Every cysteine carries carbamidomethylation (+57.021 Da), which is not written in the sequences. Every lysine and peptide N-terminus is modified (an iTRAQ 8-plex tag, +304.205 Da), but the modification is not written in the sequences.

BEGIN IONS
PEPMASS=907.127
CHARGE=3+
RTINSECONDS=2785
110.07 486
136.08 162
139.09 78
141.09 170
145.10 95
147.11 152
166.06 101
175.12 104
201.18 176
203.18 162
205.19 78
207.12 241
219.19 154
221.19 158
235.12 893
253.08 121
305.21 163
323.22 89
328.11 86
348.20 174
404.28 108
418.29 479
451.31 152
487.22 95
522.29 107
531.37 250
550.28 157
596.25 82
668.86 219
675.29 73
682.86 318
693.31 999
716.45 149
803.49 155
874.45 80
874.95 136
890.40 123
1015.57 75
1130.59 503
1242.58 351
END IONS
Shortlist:
  LIGQSPDDPHIPIMAHPPYETS: good
Modifications: only the fixed ones
Matched intensity: 68%
Protein match: Menorin-like domain-containing protein (C7M84_022427, A0A3R7MJI6)
Residues: 58-79
Observed mass: 2718.359 Da
Termini: one end was not made by the enzyme
Residues whose order the peaks leave open: G3-Q4, P6-D7, P9-H10, P12-H16, P18-S22
Assigned peaks:
y5: 596.25
y6 +P: 693.31
y11: 1242.58
b1 +L: 418.29
b2 +I: 531.37
b4 +GQ: 716.45
b5 +S: 803.49
b7 +PD: 1015.57
b8 +D: 1130.59
b10(2+) +PH: 682.86
y6-H2O: 675.29
PH-CO internal: 207.12
PH internal: 235.12
PDD internal: 328.11
PHI internal: 348.20
PPYE internal: 487.22
PIMAH internal: 550.28
imm. H: 110.07
imm. Y: 136.08

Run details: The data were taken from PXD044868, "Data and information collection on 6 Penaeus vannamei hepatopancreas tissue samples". organism=Penaeus vannamei. The sample: material: hepatopancreas; treatment: white spot syndrome virus infection; time: 12 h post infection. The protease here was trypsin. Spectrometer: Q Exactive HF.